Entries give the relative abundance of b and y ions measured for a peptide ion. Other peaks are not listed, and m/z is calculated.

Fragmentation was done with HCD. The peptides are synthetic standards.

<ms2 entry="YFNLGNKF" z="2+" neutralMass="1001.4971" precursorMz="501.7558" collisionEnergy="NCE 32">
<peakList>
<ion moz="692.373" relInt="100" annotation="y(6)"/>
<ion moz="465.246" relInt="56" annotation="y(4)"/>
<ion moz="311.139" relInt="42" annotation="b(2)"/>
<ion moz="839.441" relInt="42" annotation="y(7)"/>
<ion moz="294.181" relInt="31" annotation="y(2)"/>
<ion moz="166.086" relInt="29" annotation="y(1)"/>
<ion moz="425.182" relInt="29" annotation="b(3)"/>
<ion moz="578.330" relInt="22" annotation="y(5)"/>
<ion moz="408.224" relInt="18" annotation="y(3)"/>
</peakList>
</ms2>

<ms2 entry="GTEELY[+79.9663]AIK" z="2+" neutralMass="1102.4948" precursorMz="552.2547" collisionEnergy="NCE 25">
<peakList>
<ion moz="574.264" relInt="100" annotation="y(4)"/>
<ion moz="687.348" relInt="95" annotation="y(5)"/>
<ion moz="945.433" relInt="71" annotation="y(7)"/>
<ion moz="816.390" relInt="64" annotation="y(6)"/>
<ion moz="159.076" relInt="45" annotation="b(2)"/>
<ion moz="147.113" relInt="39" annotation="y(1)"/>
<ion moz="331.234" relInt="27" annotation="y(3)"/>
<ion moz="473.220" relInt="19" annotation="y(7)^2+"/>
<ion moz="344.177" relInt="16" annotation="y(5)^2+"/>
<ion moz="417.162" relInt="16" annotation="b(4)"/>
<ion moz="523.744" relInt="16" annotation="y(8)^2+"/>
<ion moz="260.197" relInt="14" annotation="y(2)"/>
<ion moz="288.119" relInt="12" annotation="b(3)"/>
<ion moz="844.312" relInt="7" annotation="b(7)"/>
<ion moz="530.246" relInt="5" annotation="b(5)"/>
<ion moz="957.396" relInt="5" annotation="b(8)"/>
<ion moz="408.699" relInt="3" annotation="y(6)^2+"/>
</peakList>
</ms2>

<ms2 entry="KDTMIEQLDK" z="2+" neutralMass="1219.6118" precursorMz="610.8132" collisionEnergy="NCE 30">
<peakList>
<ion moz="1092.524" relInt="100" annotation="y(9)"/>
<ion moz="977.497" relInt="78" annotation="y(8)"/>
<ion moz="632.325" relInt="47" annotation="y(5)"/>
<ion moz="262.140" relInt="39" annotation="y(2)"/>
<ion moz="745.409" relInt="35" annotation="y(6)"/>
<ion moz="244.129" relInt="33" annotation="b(2)"/>
<ion moz="147.113" relInt="32" annotation="y(1)"/>
<ion moz="876.450" relInt="32" annotation="y(7)"/>
<ion moz="1074.514" relInt="29" annotation="b(9)"/>
<ion moz="503.282" relInt="21" annotation="y(4)"/>
<ion moz="589.301" relInt="17" annotation="b(5)"/>
<ion moz="718.344" relInt="15" annotation="b(6)"/>
<ion moz="959.487" relInt="15" annotation="b(8)"/>
<ion moz="375.224" relInt="14" annotation="y(3)"/>
<ion moz="846.403" relInt="14" annotation="b(7)"/>
<ion moz="476.217" relInt="11" annotation="b(4)"/>
<ion moz="345.177" relInt="8" annotation="b(3)"/>
</peakList>
</ms2>

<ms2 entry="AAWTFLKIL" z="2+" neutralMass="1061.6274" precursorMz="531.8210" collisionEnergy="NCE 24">
<peakList>
<ion moz="132.102" relInt="100" annotation="y(1)"/>
<ion moz="245.186" relInt="60" annotation="y(2)"/>
<ion moz="734.481" relInt="60" annotation="y(6)"/>
<ion moz="329.161" relInt="50" annotation="b(3)"/>
<ion moz="633.433" relInt="50" annotation="y(5)"/>
<ion moz="373.281" relInt="40" annotation="y(3)"/>
<ion moz="430.208" relInt="40" annotation="b(4)"/>
<ion moz="460.784" relInt="40" annotation="y(7)^2+"/>
<ion moz="486.365" relInt="40" annotation="y(4)"/>
<ion moz="143.081" relInt="30" annotation="b(2)"/>
<ion moz="690.361" relInt="20" annotation="b(6)"/>
<ion moz="818.456" relInt="20" annotation="b(7)"/>
<ion moz="931.540" relInt="20" annotation="b(8)"/>
<ion moz="577.277" relInt="10" annotation="b(5)"/>
</peakList>
</ms2>

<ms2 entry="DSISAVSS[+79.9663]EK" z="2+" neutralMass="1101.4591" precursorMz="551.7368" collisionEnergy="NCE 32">
<peakList>
<ion moz="787.323" relInt="100" annotation="y(7)"/>
<ion moz="203.066" relInt="32" annotation="b(2)"/>
<ion moz="147.113" relInt="30" annotation="y(1)"/>
<ion moz="700.291" relInt="30" annotation="y(6)"/>
<ion moz="276.155" relInt="21" annotation="y(2)"/>
<ion moz="629.254" relInt="20" annotation="y(5)"/>
<ion moz="900.407" relInt="17" annotation="y(8)"/>
<ion moz="403.182" relInt="11" annotation="b(4)"/>
<ion moz="530.186" relInt="10" annotation="y(4)"/>
<ion moz="316.150" relInt="7" annotation="b(3)"/>
<ion moz="474.219" relInt="6" annotation="b(5)"/>
<ion moz="443.154" relInt="5" annotation="y(3)"/>
<ion moz="660.320" relInt="5" annotation="b(7)"/>
</peakList>
</ms2>